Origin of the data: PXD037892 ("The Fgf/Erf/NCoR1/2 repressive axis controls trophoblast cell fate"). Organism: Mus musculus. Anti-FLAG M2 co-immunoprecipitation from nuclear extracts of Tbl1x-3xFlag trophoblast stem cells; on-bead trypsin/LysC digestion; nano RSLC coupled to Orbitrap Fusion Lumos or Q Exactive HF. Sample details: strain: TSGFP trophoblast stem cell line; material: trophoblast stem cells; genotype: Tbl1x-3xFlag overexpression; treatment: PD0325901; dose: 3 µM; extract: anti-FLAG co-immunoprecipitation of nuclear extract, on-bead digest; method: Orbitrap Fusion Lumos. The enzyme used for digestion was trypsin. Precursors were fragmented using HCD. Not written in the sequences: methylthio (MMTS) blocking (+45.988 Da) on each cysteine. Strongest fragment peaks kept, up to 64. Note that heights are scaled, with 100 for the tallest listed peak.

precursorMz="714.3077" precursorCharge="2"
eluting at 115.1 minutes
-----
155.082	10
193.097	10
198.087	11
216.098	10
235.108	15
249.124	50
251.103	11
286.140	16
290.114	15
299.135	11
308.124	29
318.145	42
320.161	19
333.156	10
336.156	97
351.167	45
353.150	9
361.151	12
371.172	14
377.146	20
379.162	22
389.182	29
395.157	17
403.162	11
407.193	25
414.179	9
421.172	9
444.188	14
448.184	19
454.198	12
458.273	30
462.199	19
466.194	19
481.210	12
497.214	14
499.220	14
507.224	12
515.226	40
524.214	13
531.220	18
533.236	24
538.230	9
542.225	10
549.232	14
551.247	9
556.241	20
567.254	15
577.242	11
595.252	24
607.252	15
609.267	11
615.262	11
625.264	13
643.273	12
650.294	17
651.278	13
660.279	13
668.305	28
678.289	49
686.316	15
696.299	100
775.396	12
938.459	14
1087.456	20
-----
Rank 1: GPWCYTTDPSVR (prob. 90%)
Elemental formula: C62H90N16O19S2
Precursor mass error: -0.1 ppm
Matched intensity: 7%
Cleavages seen: 5 of 11
Taxon: Mus musculus
Observed mass: 1426.601 Da
Stretches of unproven order: G1-P2, T6-D8, P9-R12
Fragment matches:
155.08 → b2
458.27 → y4
775.40 → y7
938.46 → y8
1087.46 → y9